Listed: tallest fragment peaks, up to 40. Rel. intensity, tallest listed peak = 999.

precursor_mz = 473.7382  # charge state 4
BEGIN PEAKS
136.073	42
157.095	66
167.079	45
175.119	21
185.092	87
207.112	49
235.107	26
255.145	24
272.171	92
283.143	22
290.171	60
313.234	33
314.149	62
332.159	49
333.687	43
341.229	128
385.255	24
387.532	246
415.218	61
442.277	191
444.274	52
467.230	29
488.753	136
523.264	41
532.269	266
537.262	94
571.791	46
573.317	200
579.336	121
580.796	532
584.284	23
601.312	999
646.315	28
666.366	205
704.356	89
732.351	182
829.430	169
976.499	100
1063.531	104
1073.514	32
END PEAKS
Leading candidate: RAIMEMPSFYSHGLPR
Match confidence: 0.99
Formula: C84H130N24O22S2 | Share of listed intensity explained: 93% | Backbone bonds with an ion: 12 of 15 | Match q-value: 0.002 | Species: Homo sapiens | Precursor neutral mass: 1890.924 Da | Order taken from the database: R1-I3, M4-E5
What each peak is: 601.312 = b5; 580.796 = y10++; 532.269 = y9++; 387.532 = y10+++; 666.366 = y6; 573.317 = a5; 442.277 = y4; 732.351 = b6; 829.430 = y7; 488.753 = y8++; 341.229 = b3; 579.336 = y5; 1063.531 = y9; 976.499 = y8; 272.171 = y2; 704.356 = a6; 185.092 = internal PS; 314.149 = internal PSF-H2O; 415.218 = y7++; 290.171 = y5++; 332.159 = internal PSF; 207.112 = internal SF-CO; 571.791 = y10-H2O++; 333.687 = y6++; 136.073 = Imm-Y; 523.264 = y9-H2O++; 313.234 = a3; 646.315 = y11++; 235.107 = internal SF; 385.255 = y3; 255.145 = y2-NH3; 584.284 = b5-NH3; 175.119 = y1

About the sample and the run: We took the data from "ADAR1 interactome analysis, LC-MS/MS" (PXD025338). The sample under study is from Homo sapiens. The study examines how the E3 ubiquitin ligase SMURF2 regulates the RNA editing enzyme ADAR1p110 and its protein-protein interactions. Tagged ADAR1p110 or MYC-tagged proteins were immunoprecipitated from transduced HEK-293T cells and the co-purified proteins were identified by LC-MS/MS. Protease for the digest: trypsin. Precursors were fragmented using HCD; instrument: Q Exactive.